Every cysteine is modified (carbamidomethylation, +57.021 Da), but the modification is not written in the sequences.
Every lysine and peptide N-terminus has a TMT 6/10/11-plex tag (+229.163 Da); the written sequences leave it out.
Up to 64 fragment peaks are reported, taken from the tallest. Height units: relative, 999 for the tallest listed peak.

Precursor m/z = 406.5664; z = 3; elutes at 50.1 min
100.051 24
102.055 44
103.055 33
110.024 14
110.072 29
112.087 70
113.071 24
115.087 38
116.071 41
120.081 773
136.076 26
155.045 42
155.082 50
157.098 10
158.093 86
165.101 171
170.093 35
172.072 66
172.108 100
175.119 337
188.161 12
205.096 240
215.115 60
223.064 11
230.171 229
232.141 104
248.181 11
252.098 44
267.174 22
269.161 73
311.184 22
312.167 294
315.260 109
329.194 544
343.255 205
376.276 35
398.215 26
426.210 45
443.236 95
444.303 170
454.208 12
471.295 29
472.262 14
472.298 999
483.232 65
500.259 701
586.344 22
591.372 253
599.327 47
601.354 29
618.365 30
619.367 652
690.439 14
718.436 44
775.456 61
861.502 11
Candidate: LEFVGNPGR
Posterior probability: 99%
Not ruled out: none
Calculated monoisotopic mass: 1216.6767 Da | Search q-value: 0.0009 | Measured neutral mass: 1216.677 Da | Order not shown by the fragments: none
Fragment assignments: 175.12 y1+ | 232.14 y2+ | 329.19 y3+ | 165.10 y3++ | 443.24 y4+ | 500.26 y5+ | 599.33 y6+ | 343.26 b1+ | 472.30 b2+ | 619.37 b3+ | 718.44 b4+ | 775.46 b5+ | 158.09 y1-NH3+ | 215.12 y2-NH3+ | 311.18 y3-H2O+ | 312.17 y3-NH3+ | 426.21 y4-NH3+ | 483.23 y5-NH3+ | 601.35 b3-H2O+ | 315.26 a1+ | 444.30 a2+ | 591.37 a3+ | 690.44 a4+ | 155.08 int PG | 157.10 int VG | 172.07 int GN | 102.06 immonium E | 112.09 immonium R-NH3 | 120.08 immonium F | 230.17 whole tag

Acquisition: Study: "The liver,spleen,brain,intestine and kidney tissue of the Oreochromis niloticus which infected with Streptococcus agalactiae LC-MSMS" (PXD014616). Sample source (organism): Oreochromis niloticus niloticus. Conditions of this sample: fraction: 5. Proteins were proteolysed with trypsin. Instrument: Q Exactive (fragmentation by HCD).